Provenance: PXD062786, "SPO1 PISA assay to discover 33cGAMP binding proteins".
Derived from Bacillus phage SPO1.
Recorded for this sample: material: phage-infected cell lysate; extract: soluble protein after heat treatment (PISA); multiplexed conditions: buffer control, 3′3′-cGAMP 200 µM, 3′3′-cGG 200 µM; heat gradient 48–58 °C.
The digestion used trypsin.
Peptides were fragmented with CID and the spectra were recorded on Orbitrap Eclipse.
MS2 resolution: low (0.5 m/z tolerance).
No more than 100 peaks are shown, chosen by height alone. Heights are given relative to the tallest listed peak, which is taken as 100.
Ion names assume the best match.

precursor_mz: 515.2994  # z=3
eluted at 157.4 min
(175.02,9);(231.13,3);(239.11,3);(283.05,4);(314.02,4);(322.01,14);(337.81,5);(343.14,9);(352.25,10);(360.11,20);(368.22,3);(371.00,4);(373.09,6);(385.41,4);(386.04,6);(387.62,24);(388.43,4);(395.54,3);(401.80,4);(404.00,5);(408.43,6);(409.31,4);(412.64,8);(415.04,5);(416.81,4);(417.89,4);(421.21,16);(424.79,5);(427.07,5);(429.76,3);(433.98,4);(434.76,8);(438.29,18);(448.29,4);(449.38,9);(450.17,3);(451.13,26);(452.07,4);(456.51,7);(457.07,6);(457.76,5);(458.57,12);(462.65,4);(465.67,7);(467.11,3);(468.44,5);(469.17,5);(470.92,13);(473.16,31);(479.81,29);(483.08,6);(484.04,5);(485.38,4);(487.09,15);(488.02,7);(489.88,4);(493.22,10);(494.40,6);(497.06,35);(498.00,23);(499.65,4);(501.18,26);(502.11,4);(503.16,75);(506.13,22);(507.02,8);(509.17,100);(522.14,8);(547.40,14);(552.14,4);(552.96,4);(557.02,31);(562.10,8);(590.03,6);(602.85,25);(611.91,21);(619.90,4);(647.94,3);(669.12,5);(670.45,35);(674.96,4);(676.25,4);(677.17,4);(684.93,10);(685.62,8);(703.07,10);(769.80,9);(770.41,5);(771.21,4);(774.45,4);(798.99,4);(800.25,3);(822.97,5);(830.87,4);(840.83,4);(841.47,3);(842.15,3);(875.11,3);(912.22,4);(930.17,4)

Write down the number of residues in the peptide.
Residues: 11.

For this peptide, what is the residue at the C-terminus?
R, arginine.

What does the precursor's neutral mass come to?
1542.876 Da. Working: subtract the proton mass 1.00728 from the m/z, then multiply by 3.

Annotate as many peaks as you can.
m/z 175.02: y1
m/z 322.01: y2
m/z 352.25: b4^2
m/z 387.62: b5^2
m/z 421.21: y3 or y7^2
m/z 438.29: b6^2
m/z 509.17: parent-H2O^3
m/z 522.14: y4
m/z 602.85: b9-H2O^2
m/z 611.91: b9^2
m/z 669.12: y5
m/z 685.62: b10^2
m/z 774.45: b5

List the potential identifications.
[+304.2071]-IATLATM[+15.9949]TVFR
Match confidence: 99%

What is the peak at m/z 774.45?
Assignment for m/z 774.45: b5, i.e. the first 5 residues (IATLA), charge 1+.

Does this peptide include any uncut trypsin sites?
Count: 0.